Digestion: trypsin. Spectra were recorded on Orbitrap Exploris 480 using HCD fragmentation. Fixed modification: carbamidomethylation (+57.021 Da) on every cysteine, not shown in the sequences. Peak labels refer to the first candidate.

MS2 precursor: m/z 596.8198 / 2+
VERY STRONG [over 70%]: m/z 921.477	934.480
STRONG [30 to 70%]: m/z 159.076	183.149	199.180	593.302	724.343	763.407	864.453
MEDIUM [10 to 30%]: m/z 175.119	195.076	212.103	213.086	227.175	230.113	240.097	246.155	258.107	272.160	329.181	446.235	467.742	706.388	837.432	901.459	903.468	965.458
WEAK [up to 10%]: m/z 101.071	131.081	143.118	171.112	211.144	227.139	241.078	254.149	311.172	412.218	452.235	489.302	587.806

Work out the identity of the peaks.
[(131.081, "a2"), (143.118, "GL-CO internal"), (159.076, "b2"), (171.112, "GL internal"), (175.119, "y1"), (246.155, "y2"), (254.149, "b3-H2O"), (272.160, "b3"), (311.172, "b4-H2O"), (329.181, "b4"), (412.218, "b5-H2O"), (446.235, "y4"), (452.235, "y9-H2O++"), (593.302, "y5"), (706.388, "y6"), (763.407, "y7"), (864.453, "y8"), (903.468, "y9-H2O"), (921.477, "y9")]

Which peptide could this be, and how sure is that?
TGLGTGLFAEAR - 99%

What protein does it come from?
3-isopropylmalate dehydratase small subunit (leuD, Q1MA52, Rhizobium johnstonii), residues 36 to 47; it is shared, with other genes numbering 1.

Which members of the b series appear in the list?
b2, b3 and b4.

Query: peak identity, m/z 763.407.
Ion y7 is the peak at m/z 763.407: the last 7 residues (GLFAEAR), charge 1+.